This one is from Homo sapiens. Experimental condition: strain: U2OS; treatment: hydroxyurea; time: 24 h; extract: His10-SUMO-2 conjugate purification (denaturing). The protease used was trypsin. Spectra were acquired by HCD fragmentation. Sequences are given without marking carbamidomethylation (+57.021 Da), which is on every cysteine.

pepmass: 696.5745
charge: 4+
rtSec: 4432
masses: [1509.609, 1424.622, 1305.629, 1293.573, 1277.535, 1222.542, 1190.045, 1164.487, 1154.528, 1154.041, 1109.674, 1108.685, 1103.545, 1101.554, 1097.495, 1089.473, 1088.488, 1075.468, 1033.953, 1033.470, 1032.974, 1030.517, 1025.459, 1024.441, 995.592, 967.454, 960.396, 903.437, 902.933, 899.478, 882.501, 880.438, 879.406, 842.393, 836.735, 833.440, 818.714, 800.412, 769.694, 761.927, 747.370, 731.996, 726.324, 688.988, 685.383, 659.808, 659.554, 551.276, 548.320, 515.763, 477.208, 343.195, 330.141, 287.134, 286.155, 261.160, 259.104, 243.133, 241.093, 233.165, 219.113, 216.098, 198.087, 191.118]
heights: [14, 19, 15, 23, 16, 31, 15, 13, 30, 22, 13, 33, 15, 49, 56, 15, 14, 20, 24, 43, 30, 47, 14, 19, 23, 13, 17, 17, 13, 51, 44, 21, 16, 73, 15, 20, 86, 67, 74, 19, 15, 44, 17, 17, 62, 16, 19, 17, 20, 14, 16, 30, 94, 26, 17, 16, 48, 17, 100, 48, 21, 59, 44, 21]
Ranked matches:
1. (+43.01)-SQAFIEMETREDAMAMVDHCLKK (99%)
PTMs: carbamylation on the N-terminus
Theoretical neutral mass: 2782.2547 Da
Source protein: Matrin-3 (MATR3, P43243)
Position in protein: 533-555
Measured neutral mass: 2782.269 Da
Labelled peaks: {"548.320": "y4+", "685.383": "y5+", "343.195": "y5++", "800.412": "y6+", "899.478": "y7+", "1030.517": "y8+", "515.763": "y8++", "1101.554": "y9+", "551.276": "y9++", "902.933": "y15++", "967.454": "y16++", "1032.974": "y17++", "688.988": "y17+++", "1097.495": "y18++", "731.996": "y18+++", "1154.041": "y19++", "769.694": "y19+++", "818.714": "y20+++", "842.393": "y21+++", "259.104": "b2+", "330.141": "b3+", "477.208": "b4+", "1088.488": "y18-H2O++", "241.093": "b2-H2O+", "191.118": "internal-AF-CO", "219.113": "internal-AF", "233.165": "internal-FI-CO", "243.133": "internal-IE", "261.160": "internal-FI", "903.437": "y15++ isotope", "1033.470": "y17++ isotope"}